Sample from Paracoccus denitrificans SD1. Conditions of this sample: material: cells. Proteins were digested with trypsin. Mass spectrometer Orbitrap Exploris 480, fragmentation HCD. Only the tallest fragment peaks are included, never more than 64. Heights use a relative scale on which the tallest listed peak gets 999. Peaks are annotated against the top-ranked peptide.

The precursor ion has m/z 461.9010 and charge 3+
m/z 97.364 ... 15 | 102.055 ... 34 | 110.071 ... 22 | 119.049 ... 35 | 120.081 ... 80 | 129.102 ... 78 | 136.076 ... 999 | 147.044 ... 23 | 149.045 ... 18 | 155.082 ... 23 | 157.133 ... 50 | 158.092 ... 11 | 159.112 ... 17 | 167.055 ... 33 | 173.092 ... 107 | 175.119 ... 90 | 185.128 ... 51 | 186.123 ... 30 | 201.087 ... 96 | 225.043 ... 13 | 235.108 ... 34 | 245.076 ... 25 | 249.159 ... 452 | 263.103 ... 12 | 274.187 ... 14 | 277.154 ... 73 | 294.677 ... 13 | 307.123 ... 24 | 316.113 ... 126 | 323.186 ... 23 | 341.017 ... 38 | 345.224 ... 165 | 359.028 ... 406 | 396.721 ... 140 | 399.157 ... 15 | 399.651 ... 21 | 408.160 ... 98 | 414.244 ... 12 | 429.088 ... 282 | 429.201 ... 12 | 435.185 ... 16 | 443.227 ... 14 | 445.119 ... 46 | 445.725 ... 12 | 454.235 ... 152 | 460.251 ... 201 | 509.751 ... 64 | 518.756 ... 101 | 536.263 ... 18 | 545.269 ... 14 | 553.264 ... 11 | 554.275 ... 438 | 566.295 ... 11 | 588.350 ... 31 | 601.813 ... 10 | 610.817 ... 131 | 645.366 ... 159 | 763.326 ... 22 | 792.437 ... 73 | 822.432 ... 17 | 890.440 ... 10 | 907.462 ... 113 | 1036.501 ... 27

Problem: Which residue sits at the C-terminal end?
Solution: Arginine, symbol R.

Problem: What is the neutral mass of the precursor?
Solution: From (m/z − 1.00728) × 3 we get 1382.681 Da.

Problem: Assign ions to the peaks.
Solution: imm E 102.055, imm F 120.081, imm Y 136.076, int. LA-CO 157.133, y1-NH3 158.092, int. AE-CO 173.092, y1 175.119, int. LA 185.128, int. GK 186.123, int. AE 201.087, int. DF-CO 235.108, int. ED 245.076, a2 249.159, int. DF 263.103, b2 277.154, y5(2+) 294.677, int. AED 316.113, y6(2+) 323.186, y3 345.224, y7(2+) 396.721, int. LAED 429.201, y4-NH3 443.227, y8-NH3(2+) 445.725, y8(2+) 454.235, y4 460.251, y9-H2O(2+) 509.751, y9(2+) 518.756, y10-H2O(2+) 545.269, y10(2+) 554.275, y5 588.350, y11-H2O(2+) 601.813, y11(2+) 610.817, y6 645.366, y7 792.437, y8-NH3 890.440, y8 907.462, y9 1036.501

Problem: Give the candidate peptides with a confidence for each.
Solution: YLAEDFGKDGIR, 0.99

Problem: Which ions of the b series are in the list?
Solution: b2.

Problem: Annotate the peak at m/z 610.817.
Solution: m/z 610.817 corresponds to y11(2+), i.e. the last 11 residues (LAEDFGKDGIR), charge 2+.

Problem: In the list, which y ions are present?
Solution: y1, y3, y4, y5, y6, y7, y8, y9, y10 and y11.